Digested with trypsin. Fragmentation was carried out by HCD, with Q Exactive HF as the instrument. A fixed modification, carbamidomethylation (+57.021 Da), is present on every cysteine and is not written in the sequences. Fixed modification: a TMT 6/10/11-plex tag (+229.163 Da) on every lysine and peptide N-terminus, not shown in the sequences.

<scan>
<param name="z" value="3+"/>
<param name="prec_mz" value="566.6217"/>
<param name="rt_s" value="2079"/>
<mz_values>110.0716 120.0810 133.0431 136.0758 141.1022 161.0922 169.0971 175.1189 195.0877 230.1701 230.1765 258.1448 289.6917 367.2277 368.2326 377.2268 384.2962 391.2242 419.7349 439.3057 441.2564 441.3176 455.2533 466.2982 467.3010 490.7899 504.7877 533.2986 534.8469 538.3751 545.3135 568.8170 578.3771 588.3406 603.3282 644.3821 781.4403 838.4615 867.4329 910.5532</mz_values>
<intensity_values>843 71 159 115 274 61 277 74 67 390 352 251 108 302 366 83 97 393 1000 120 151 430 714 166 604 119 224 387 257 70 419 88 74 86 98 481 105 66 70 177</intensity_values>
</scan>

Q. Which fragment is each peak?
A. 161.09: y2 +AA | 258.14: y3 +P | 545.31: b3 +SVE | 644.38: b4 +V | 781.44: b5 +H | 391.22: b5++ | 838.46: b6 +G | 419.73: b6++ | 455.25: b7++ +A | 504.79: b8++ +V | 533.30: b9++ +G | 568.82: b10++ +A | 603.33: b11-H2O++ | 141.10: PA-CO internal | 169.10: PA internal | 195.09: HG internal | 110.07: imm. H | 133.04: imm. C(cam) | 230.17: intact tag

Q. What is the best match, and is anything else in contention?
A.
  SVEVHGAVGASGCPAA (99%)

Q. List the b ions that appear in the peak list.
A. b3, b4, b5, b6, b7, b8, b9 and b10.

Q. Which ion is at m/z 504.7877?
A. The peak at m/z 504.7877 comes from b8++, that is, the first 8 residues (SVEVHGAV), charge 2+.

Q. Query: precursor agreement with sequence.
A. Theory gives m/z 566.6208; the error is then +1.6 ppm.

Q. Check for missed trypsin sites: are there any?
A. Count: 0.